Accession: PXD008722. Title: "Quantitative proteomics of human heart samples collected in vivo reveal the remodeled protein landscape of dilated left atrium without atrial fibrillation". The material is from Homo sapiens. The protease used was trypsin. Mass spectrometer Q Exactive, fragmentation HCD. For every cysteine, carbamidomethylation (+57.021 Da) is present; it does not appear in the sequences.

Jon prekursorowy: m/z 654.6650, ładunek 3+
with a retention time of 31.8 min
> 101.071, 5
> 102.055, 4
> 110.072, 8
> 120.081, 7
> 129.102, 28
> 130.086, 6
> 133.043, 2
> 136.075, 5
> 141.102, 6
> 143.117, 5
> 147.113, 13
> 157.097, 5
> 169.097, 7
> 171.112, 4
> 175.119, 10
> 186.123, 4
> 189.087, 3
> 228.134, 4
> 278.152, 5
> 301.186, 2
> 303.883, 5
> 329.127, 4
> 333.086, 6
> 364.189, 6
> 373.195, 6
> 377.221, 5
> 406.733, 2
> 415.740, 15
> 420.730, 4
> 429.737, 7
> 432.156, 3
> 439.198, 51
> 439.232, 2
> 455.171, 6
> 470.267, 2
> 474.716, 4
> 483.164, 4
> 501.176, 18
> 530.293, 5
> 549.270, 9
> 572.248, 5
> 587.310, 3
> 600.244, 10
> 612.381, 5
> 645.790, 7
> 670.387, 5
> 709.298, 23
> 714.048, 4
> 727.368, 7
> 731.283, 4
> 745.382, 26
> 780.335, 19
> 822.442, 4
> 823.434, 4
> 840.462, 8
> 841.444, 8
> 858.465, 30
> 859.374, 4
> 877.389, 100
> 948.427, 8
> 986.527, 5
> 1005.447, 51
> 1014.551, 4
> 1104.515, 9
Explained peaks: 147.11 y(1), 278.15 y(2), 377.22 y(3), 549.27 y(5), 709.30 y(6), 780.34 y(7), 877.39 y(8), 439.20 y(8)++, 948.43 y(9), 474.72 y(9)++, 1005.45 y(10), 1104.52 y(11), 189.09 b(2), 530.29 b(5), 587.31 b(6), 745.38 b(8), 373.20 b(8)++, 858.47 b(9), 429.74 b(9)++, 1014.55 b(11), 129.10 y(1)-H2O, 130.09 y(1)-NH3, 859.37 y(8)-H2O, 727.37 b(8)-H2O, 364.19 b(8)-H2O++, 840.46 b(9)-H2O, 841.44 b(9)-NH3, 420.73 b(9)-H2O++, 470.27 b(10)-H2O++, 141.10 internal AP-CO, 143.12 internal GL-CO, 157.10 internal VG, 169.10 internal AP, 171.11 internal GL, 228.13 internal VGA, 329.13 internal PAC, 333.09 internal CGD, 432.16 internal CGDV, 501.18 internal PACGD, 600.24 internal PACGDV, 133.04 imm. C(cam)
Top candidate: TSKNVGTGLVGAPACGDVMK [99%]
Monoisotopic mass: 1960.9710 Da
Error: +1.1 ppm
Intensity explained: 81%
Bonds covered: 14 of 19
Protein match: Iron-sulfur cluster assembly enzyme ISCU (ISCU, Q9H1K1)
Residues: 55-74